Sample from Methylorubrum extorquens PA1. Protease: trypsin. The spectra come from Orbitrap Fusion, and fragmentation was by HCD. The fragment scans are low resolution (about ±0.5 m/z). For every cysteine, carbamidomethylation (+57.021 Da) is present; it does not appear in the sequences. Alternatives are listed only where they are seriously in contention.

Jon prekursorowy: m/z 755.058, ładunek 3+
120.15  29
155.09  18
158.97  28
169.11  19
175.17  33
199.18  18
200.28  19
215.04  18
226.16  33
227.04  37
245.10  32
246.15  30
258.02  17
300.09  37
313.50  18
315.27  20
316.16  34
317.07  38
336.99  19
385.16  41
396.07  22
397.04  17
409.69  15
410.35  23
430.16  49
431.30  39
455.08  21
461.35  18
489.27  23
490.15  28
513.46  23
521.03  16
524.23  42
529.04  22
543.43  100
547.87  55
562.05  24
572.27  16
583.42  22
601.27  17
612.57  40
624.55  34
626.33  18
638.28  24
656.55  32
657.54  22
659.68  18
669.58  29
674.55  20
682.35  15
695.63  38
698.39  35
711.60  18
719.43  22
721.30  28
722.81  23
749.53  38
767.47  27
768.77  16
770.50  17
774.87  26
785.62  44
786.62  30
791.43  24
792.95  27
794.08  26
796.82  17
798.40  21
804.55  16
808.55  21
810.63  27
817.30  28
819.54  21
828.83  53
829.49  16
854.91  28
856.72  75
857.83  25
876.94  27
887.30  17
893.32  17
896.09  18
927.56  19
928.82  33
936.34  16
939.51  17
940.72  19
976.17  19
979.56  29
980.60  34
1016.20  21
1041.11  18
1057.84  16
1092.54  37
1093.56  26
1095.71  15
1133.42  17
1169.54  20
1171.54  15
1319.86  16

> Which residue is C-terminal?
Arginine, i.e. R.

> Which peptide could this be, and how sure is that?
ELEHAAAADAIDEAAELIIAAR (prob. 0.99)

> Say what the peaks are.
{"y5": 543.43, "y8": 856.72, "y4": 430.16, "y7": 785.62, "precursor-H2O+++": 749.53, "y3": 317.07, "b11": 1092.54, "y1": 175.17, "y6": 656.55, "b10": 979.56, "b11 13C": 1093.56, "y8 13C": 857.83, "y10++": 529.04, "y9": 927.56, "b16++": 804.55, "y11": 1171.54}

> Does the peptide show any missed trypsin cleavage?
Count: 0.

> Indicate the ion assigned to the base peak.
The ion at m/z 543.43 is y5, corresponding to the last 5 residues (IIAAR), charge 1+.

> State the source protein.
Uncharacterized protein (KEC54_25905, A0AAX3WGV3), residues 123 to 144; it is shared, with other genes numbering 2.